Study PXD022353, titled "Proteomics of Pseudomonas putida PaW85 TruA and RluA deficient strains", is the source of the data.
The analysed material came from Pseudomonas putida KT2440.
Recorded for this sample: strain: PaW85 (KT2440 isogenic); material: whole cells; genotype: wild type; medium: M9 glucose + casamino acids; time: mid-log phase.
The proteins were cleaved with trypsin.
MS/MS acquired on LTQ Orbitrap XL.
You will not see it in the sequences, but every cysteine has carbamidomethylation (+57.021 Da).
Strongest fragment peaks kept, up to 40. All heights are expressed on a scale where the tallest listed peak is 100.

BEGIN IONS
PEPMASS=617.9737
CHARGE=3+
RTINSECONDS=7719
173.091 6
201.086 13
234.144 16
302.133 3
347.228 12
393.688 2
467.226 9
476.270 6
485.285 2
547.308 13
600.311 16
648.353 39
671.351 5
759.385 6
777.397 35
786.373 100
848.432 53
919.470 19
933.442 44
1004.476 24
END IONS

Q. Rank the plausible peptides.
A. SRIQDADFAAETAELSK
Chance of being right: 0.99

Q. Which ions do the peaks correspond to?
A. [(173.091, "internal TA"), (201.086, "internal AE"), (234.144, "y2"), (302.133, "internal AET"), (347.228, "y3"), (393.688, "b7^2"), (467.226, "b8^2"), (476.270, "y4"), (485.285, "b4"), (547.308, "y5"), (600.311, "b5"), (648.353, "y6"), (671.351, "b6"), (759.385, "y7-H2O"), (777.397, "y7"), (786.373, "b7"), (848.432, "y8"), (919.470, "y9"), (933.442, "b8"), (1004.476, "b9")]

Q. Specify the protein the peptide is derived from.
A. Flagellin (fliC, Q88ES5), residues 644 to 660.